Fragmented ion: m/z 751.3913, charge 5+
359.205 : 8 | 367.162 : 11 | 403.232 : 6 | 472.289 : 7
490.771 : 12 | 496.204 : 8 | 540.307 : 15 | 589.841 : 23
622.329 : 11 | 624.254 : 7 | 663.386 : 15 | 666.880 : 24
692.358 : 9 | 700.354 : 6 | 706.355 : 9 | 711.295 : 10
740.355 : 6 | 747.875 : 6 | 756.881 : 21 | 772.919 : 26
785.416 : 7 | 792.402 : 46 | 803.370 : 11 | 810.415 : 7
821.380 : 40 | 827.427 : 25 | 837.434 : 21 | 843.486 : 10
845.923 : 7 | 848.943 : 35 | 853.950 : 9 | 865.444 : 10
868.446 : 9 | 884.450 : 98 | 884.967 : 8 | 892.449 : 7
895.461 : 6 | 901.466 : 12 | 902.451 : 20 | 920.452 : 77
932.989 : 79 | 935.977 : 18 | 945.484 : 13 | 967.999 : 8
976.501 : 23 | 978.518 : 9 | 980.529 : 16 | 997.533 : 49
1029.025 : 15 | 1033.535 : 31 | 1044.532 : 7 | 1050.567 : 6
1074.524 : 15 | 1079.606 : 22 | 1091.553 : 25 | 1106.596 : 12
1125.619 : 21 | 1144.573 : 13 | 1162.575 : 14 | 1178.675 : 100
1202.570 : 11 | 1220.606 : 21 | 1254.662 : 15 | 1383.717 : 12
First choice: KQLC[Carbamidomethyl]LSLHVVPGPDEQSPALAEEEKLGPEEIPSR
Assignment confidence: 99%
Error: +2.9 ppm; Backbone bonds with an ion: 21 of 33; Order taken from the database: K1-L7, P11-G12, P18-A19, P28-E30, P32-R34
Peaks accounted for:
359.205 : 8 <y3+> | 367.162 : 11 <int(PGPD)> | 403.232 : 6 <?> | 472.289 : 7 <y4+>
490.771 : 12 <b8++> | 496.204 : 8 <int(PGPDE)> | 540.307 : 15 <b9++> | 589.841 : 23 <b10++>
622.329 : 11 <y17+++> | 624.254 : 7 <?> | 663.386 : 15 <?> | 666.880 : 24 <b12++>
692.358 : 9 <y12++> | 700.354 : 6 <?> | 706.355 : 9 <?> | 711.295 : 10 <?>
740.355 : 6 <?> | 747.875 : 6 <y13-H2O++> | 756.881 : 21 <y13++> | 772.919 : 26 <b14++>
785.416 : 7 <?> | 792.402 : 46 <y14++> | 803.370 : 11 <?> | 810.415 : 7 <?>
821.380 : 40 <?> | 827.427 : 25 <y7+> | 837.434 : 21 <b15++> | 843.486 : 10 <b7+>
845.923 : 7 <?> | 848.943 : 35 <y15++> | 853.950 : 9 <?> | 865.444 : 10 <?>
868.446 : 9 <?> | 884.450 : 98 <y8+> | 884.967 : 8 <?> | 892.449 : 7 <?>
895.461 : 6 <?> | 901.466 : 12 <b16++> | 902.451 : 20 <?> | 920.452 : 77 <?>
932.989 : 79 <y17++> | 935.977 : 18 <b17-H2O++> | 945.484 : 13 <?> | 967.999 : 8 <y18-NH3++>
976.501 : 23 <y18++> | 978.518 : 9 <?> | 980.529 : 16 <b8+> | 997.533 : 49 <y9+>
1029.025 : 15 <b19++> | 1033.535 : 31 <?> | 1044.532 : 7 <?> | 1050.567 : 6 <?>
1074.524 : 15 <?> | 1079.606 : 22 <b9+> | 1091.553 : 25 <?> | 1106.596 : 12 <?>
1125.619 : 21 <y10+> | 1144.573 : 13 <?> | 1162.575 : 14 <y21++> | 1178.675 : 100 <b10+>
1202.570 : 11 <y22-NH3++> | 1220.606 : 21 <?> | 1254.662 : 15 <y11+> | 1383.717 : 12 <y12+>

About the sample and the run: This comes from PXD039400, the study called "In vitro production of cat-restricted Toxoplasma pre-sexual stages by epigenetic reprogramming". Organisms in this study: Homo sapiens and Toxoplasma gondii RH. Experimental condition: strain: RH AP2XII-1 mAID / AP2XI-2 mAID; material: infected human foreskin fibroblast cells; genotype: AP2XII-1 and AP2XI-2 conditional double knockdown (auxin-inducible degron); treatment: indole-3-acetic acid (AP2 depletion); time: 48 h; medium: DMEM with 10% fetal bovine serum. Proteins were subjected to digestion with trypsin. These spectra were measured on Q Exactive HF.